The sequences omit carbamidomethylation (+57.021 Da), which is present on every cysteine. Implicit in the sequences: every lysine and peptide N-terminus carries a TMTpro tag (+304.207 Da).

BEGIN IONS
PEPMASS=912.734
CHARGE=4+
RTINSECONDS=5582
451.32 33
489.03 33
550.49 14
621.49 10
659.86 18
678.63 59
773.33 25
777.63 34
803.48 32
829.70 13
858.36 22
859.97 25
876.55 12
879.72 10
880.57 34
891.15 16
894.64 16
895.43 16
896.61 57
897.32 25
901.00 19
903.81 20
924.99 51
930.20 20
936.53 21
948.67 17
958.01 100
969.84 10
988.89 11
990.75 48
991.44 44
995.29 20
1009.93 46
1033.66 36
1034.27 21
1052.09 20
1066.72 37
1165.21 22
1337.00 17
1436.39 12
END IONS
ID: RLEASDGGLDSAELAAELGM(ox)EHQAVVGAVK
Estimated probability: 99%
Modified residues: oxidation on M20; Elemental formula: C143[13C]14H261N39[15N]4O53S; Monoisotopic mass: 3646.9122 Da; Precursor neutral mass: 3646.907 Da
Fragment annotation:
y1	451.32
y2	550.49
y3	621.49
y4	678.63
y5	777.63
y6	876.55
y14++	894.64
y24++	1337.00
b6++	489.03
b7	1033.66
b10++	659.86
b13++	803.48
b14++	859.97
b18++	1052.09
b24+++	924.99
b25++	1436.39
b25+++	958.01
b27+++	1009.93
b29+++	1066.72
a6	948.67
b15++ or b23-H2O+++	895.43
y15++ or y25+++	930.20

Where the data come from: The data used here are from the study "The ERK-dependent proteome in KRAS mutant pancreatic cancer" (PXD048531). organism=Homo sapiens. The study maps ERK-dependent protein and phosphosite changes in KRAS mutant pancreatic cancer cell lines treated with the selective ERK1/2 inhibitor SCH772984 or DMSO for 1 and 24 h. Each cell line forms one TMTpro 16-plex set (quadruplicates per condition and time), fractionated by high-pH reversed phase and analysed for global proteome and Fe-NTA/TiO2-enriched phosphoproteome. Conditions of this sample: material: cultured cells; health: pancreatic ductal adenocarcinoma (KRAS mutant); extract: total peptides (global proteome); multiplexed conditions: SCH772984 1 uM vs vehicle (DMSO), 1 h and 24 h; fraction: 16. Digestion of the proteins employed trypsin. Which instrument and fragmentation? Orbitrap Fusion Lumos and CID. MS2 resolution: low (0.5 m/z tolerance).